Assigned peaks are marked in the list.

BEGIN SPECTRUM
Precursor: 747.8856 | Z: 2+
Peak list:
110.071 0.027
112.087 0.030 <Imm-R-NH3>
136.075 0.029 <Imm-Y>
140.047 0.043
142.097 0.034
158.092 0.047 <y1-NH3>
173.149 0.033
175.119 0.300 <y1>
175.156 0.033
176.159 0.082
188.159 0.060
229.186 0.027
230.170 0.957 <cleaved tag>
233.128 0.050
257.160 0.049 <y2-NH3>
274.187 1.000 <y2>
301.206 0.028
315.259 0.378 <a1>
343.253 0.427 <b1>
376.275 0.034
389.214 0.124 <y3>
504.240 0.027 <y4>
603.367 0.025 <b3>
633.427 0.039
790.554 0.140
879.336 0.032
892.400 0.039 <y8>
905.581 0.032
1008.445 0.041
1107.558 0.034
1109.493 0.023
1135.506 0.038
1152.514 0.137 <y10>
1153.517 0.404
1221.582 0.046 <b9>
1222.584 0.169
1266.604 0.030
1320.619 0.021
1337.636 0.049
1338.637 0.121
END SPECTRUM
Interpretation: (+229.16)-LPYGTTEDDVR (prob. 99%)
Mods: a TMT 6/10/11-plex tag on the N-terminus | Chemical formula: C62[13C]4H104N15[15N]O23 | Share of listed intensity explained: 69% | Protein match: RRM domain-containing protein (NEMVEDRAFT_v1g108976, A7S8T7) | Location: 10-20 | Protein's organism: Nematostella vectensis | Residues whose order the peaks leave open: P2-Y3, G4-E7

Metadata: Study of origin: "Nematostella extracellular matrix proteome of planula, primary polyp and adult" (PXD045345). Sample: Nematostella vectensis. Recorded for this sample: material: decellularized mesoglea (extracellular matrix). Proteolytic enzyme: trypsin. Tandem mass spectra were obtained on Q Exactive.